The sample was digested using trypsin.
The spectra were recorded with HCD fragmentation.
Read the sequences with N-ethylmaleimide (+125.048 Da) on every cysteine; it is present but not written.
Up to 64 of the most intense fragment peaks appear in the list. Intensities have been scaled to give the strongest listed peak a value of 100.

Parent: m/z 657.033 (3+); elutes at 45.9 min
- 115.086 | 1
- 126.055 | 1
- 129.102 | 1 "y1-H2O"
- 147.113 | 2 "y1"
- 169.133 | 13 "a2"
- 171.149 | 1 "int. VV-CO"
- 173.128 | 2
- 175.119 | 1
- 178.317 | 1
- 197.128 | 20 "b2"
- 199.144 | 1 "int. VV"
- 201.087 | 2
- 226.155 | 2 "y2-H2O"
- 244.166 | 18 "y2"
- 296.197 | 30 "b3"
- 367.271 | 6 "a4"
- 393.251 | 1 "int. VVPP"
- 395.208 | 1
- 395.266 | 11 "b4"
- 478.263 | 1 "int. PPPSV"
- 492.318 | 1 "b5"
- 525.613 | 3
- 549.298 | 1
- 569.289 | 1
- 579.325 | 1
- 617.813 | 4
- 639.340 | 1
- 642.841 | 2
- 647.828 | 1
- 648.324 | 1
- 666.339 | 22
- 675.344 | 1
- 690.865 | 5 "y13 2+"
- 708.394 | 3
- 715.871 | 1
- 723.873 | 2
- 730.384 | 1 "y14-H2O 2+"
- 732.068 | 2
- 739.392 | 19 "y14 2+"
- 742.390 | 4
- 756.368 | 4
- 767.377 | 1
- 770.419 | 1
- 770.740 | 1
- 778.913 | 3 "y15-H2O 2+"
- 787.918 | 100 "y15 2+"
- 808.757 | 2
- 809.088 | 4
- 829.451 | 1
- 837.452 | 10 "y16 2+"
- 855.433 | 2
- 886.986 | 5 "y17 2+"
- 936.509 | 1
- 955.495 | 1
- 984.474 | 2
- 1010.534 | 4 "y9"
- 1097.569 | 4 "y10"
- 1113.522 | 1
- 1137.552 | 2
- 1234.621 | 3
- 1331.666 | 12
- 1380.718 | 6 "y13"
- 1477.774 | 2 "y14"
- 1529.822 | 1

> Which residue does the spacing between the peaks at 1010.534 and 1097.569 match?
A residue mass of 87.032, that of serine (S), matches the observed gap of 87.035.

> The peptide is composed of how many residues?
The peptide is 19 residues long.

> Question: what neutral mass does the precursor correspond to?
Subtract 1.00728 from the m/z and multiply the result by 3: 1968.077 Da.

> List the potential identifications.
PVVVPPPSVSPNGQVRDPK
Posterior probability: 99%